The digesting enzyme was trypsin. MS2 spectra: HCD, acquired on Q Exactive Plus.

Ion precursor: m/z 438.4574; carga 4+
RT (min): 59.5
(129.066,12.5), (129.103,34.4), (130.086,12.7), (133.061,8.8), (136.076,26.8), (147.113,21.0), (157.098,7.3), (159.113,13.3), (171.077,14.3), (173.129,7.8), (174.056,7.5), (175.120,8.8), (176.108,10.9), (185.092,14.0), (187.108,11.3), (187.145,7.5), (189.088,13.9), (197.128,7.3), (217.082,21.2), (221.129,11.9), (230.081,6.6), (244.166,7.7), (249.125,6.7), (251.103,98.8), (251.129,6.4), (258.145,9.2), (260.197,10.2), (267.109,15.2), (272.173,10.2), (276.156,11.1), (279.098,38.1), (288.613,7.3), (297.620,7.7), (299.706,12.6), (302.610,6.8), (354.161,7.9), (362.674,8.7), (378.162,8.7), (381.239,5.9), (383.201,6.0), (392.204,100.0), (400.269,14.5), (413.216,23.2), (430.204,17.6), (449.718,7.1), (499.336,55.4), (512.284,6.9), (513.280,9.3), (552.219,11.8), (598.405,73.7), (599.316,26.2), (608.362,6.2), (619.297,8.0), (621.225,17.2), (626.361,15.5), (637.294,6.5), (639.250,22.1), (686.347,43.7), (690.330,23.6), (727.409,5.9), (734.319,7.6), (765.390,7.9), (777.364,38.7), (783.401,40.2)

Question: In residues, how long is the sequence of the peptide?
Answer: The peptide is 16 residues long.

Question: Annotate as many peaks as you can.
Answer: 129.103 y1-H2O | 130.086 y1-NH3 | 147.113 y1 | 258.145 y2-H2O | 276.156 y2 | 383.201 y7-H2O 2+ | 392.204 y7 2+ | 413.216 y3 | 449.718 y8 2+ | 512.284 y4 | 552.219 b5 | 599.316 y5 | 637.294 int. PSSVHE | 639.250 b6 | 686.347 y6 | 734.319 b7-H2O | 765.390 y7-H2O | 783.401 y7

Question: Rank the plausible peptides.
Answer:
1) DQHNGSLTDPSSVHEK, 0.99

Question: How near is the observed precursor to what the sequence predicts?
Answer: Against the calculated m/z of 438.4552, the error is +5.0 ppm.

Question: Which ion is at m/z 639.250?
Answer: At m/z 639.250: b6, corresponding to the first 6 residues (DQHNGS), charge 1+.

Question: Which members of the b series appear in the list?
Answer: b5 and b6.

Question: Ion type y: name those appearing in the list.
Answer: y1, y2, y3, y4, y5, y6, y7 and y8.